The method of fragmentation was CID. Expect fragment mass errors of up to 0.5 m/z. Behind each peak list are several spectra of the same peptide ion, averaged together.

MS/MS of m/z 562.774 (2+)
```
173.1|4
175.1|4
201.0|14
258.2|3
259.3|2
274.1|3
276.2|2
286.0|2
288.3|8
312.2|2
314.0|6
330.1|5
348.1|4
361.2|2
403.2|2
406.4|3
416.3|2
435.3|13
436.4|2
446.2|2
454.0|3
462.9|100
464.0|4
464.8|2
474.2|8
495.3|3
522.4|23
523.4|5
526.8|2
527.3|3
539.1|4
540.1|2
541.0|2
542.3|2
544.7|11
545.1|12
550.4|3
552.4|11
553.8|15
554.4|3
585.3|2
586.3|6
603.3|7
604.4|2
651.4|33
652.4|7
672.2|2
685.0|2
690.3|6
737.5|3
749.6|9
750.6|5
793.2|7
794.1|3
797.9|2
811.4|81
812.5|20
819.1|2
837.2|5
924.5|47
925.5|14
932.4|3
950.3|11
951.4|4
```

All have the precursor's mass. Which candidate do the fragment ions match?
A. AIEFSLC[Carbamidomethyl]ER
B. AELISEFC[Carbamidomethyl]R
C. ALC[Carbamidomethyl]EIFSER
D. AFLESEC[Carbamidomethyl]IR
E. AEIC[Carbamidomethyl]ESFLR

E

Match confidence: confident, 99%
Interpreted peaks:
m/z 175.1: y1
m/z 288.3: y2
m/z 435.3: y3
m/z 522.4: y4
m/z 651.4: y5
m/z 811.4: y6
m/z 924.5: y7
m/z 462.9: y7^2
m/z 527.3: y8^2
m/z 201.0: b2
m/z 474.2: b4
m/z 603.3: b5
m/z 690.3: b6
m/z 585.3: b5-H2O
m/z 672.2: b6-H2O
m/z 932.4: b8-H2O
m/z 173.1: a2
m/z 553.8: parent-H2O^2
m/z 436.4: y3 isotope
m/z 523.4: y4 isotope
m/z 604.4: b5 isotope
m/z 652.4: y5 isotope
m/z 812.5: y6 isotope
m/z 925.5: y7 isotope